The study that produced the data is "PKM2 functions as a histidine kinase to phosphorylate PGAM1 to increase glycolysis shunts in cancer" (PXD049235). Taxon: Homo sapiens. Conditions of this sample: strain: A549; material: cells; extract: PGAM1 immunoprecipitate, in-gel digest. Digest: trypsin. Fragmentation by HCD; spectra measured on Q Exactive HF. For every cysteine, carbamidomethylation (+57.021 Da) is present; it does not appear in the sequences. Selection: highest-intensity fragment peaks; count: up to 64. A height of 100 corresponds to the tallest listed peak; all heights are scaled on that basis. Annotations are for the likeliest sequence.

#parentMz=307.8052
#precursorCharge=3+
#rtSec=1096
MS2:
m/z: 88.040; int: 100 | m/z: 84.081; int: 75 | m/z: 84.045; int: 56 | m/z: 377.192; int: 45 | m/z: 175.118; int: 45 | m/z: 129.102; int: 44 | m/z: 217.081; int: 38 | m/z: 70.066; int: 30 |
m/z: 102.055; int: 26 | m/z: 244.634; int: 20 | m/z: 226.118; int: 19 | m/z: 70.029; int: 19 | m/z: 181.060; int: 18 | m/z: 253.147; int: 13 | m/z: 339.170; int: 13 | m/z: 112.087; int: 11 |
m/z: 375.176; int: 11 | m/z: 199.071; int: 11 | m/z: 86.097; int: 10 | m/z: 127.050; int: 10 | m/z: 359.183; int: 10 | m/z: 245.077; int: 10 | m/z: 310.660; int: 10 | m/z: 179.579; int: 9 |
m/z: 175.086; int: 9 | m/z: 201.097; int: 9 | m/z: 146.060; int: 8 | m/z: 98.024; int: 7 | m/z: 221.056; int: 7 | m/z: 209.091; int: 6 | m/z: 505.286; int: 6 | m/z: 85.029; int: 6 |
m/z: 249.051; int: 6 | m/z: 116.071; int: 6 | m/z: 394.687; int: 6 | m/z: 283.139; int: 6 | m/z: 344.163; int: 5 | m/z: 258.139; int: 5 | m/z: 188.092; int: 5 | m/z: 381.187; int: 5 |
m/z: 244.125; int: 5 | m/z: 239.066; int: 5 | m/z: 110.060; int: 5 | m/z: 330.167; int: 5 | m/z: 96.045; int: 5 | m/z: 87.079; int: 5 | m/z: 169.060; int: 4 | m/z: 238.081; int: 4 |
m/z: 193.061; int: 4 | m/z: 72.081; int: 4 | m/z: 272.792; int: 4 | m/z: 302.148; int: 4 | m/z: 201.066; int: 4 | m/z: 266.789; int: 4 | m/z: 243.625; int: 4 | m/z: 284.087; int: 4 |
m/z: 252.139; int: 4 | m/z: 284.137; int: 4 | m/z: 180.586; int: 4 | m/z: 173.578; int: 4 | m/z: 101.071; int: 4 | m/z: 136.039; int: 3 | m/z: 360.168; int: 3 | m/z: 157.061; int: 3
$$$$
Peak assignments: imm E-H2O = 84.045, imm K-NH3 = 84.081, a(1) = 88.040, imm E = 102.055, imm R-NH3 = 112.087, y(1) = 175.118, y(2)-NH3++ = 180.586, a(2) = 217.081, y(3)-NH3++ = 244.634, b(2) = 245.077, y(3)++ = 253.147, b(3)-H2O = 284.087, y(4)-NH3++ = 302.148, y(4)++ = 310.660, y(5)-H2O++ = 330.167, y(5)++ = 339.170, y(2)-H2O = 359.183, y(2)-NH3 = 360.168, y(2) = 377.192, y(6)-H2O++ = 394.687, y(3) = 505.286
Call: DEGDKW[+15.9949]R
Confidence: probable, 90%
Molecular formula: C38H56N12O15; Theoretical neutral mass: 920.3988 Da; Explained intensity: 59%; Backbone bonds with an ion: 5 of 6; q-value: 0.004; Source protein: Glutathione S-transferase class-mu 26 kDa isozyme (P08515); Protein's organism: Schistosoma japonicum; Measured neutral mass: 920.394 Da; Stretches of unproven order: D1-E2